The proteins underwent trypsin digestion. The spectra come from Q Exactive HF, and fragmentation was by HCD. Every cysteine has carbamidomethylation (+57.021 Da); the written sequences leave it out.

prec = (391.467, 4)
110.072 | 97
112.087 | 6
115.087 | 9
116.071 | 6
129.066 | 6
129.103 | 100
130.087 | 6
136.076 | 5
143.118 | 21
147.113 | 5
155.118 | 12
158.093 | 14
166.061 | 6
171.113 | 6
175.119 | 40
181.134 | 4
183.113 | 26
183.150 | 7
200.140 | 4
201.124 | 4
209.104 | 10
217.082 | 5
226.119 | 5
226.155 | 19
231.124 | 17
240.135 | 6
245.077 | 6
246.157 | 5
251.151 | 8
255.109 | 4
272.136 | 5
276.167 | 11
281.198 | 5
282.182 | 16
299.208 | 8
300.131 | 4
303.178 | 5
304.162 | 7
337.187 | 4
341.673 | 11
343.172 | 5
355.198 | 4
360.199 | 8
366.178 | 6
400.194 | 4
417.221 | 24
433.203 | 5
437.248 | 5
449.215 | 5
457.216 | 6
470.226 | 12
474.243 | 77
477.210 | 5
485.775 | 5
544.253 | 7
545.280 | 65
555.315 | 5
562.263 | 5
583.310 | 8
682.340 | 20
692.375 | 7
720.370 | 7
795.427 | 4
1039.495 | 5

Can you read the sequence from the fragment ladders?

For the precursor at m/z 391.467 in charge state 4+, the neutral mass is 1561.839 Da.

y-ion ladder, read starting at the C-terminus, from H2O plus a proton (19.018):
y1 175.119: +156.101 = R
y2 246.157: +71.038 = A
y3 303.178: +57.021 = G
y4 360.199: +57.021 = G
y5 417.221: +57.022 = G
y6 474.243: +57.022 = G
y7 545.280: +71.037 = A
y8 682.340: +137.060 = H
y9 795.427: +113.087 = L/I
y11 1039.495: +244.068 = a mass that would fit D + E
Remainder from the last y ion to MH+: 523.35 = a stretch of undetermined residues

From a start of one proton (1.007), the b ions read from the N-terminal end:
b2 200.140: +199.133 = a mass that would fit A + K
b3 299.208: +99.068 = V

Across the two ladders, b 299.208 to the complement of y 1039.495: 225.15 = a mass that would fit K + P

Combined: <gap 199.133>V<gap 225.15><gap 244.068>LHAGGGGAR. These steps give only the mass of each gap. Mass does not tell L from I, so L stands for either.

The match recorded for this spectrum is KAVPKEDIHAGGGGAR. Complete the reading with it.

Gap 199.133 -> KA (199.132)
Gap 225.15 -> PK (225.148)
Gap 244.068 -> ED (244.070)
Its calculated mass is 1561.832 Da, and the precursor gives 1561.839.

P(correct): 99%
Peaks accounted for:
110.072  immonium H
112.087  immonium R-NH3
129.066  int(AG)
143.118  int(AV-CO)
158.093  y1-NH3
171.113  int(AV)
175.119  y1
183.113  b2-NH3
200.140  b2
209.104  int(HA)
217.082  int(ED-CO)
226.155  int(PK)
245.077  int(ED)
246.157  y2
251.151  int(IH)
281.198  b3-H2O
282.182  b3-NH3
299.208  b3
303.178  y3
337.187  int(PKE-H2O)
341.673  y8²⁺
343.172  y4-NH3
355.198  int(PKE)
360.199  y4
366.178  int(DIH)
400.194  y5-NH3
417.221  y5
457.216  y6-NH3
470.226  int(PKED)
474.243  y6
545.280  y7
583.310  int(PKEDI)
682.340  y8
720.370  int(PKEDIH)
795.427  y9
1039.495  y11